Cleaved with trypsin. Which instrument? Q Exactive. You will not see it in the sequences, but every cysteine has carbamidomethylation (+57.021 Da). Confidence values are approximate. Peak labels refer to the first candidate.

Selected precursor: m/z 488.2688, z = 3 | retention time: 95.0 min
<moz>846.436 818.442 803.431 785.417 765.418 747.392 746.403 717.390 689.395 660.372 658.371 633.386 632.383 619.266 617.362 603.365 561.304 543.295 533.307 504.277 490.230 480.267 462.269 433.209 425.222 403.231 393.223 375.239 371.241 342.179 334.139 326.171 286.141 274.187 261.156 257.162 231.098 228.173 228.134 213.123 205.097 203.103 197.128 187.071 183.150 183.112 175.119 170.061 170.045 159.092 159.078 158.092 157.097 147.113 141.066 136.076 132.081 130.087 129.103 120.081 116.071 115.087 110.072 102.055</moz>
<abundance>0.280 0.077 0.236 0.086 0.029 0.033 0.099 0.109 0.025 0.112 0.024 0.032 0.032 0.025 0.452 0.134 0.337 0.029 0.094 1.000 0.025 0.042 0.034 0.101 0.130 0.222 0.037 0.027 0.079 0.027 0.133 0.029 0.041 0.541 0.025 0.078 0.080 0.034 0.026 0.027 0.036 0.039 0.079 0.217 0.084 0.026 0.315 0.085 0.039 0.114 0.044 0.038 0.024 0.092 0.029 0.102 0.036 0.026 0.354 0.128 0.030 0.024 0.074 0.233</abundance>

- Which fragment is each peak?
    504.277 y(4)
  274.187 y(2)
  617.362 y(5)
  129.103 VG-CO internal
  561.304 b(5)
  175.119 y(1)
  846.436 b(8)
  803.431 y(7)
  102.055 imm E
  403.231 y(3)
  187.071 GE internal
  334.139 FGE internal
  120.081 imm F
  660.372 b(6)
  717.390 b(7)
  433.209 VFGE internal
  746.403 y(6)
  533.307 a(5)
  785.417 y(7)-H2O
  231.098 TE internal
  257.162 y(2)-NH3
  818.442 a(8)
  159.078 GE-CO internal
  480.267 b(9)(2+)
  286.141 GEV internal
  203.103 TE-CO internal
  158.092 y(1)-NH3
  205.097 FG internal
  228.173 b(2)
  543.295 b(5)-H2O
  375.239 b(3)
  689.395 a(7)
  157.097 VG internal

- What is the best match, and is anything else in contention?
  KVFGEVGEITEVR
Confidence: near certain

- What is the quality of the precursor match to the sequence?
  The deviation from the calculated m/z of 488.2682 is +1.2 ppm.

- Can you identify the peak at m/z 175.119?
  The ion y(1) gives the peak at m/z 175.119; it corresponds to the last residue (R), charge 1+.

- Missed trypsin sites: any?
  1 in total, after K1.

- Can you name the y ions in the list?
  y1, y2, y3, y4, y5, y6 and y7.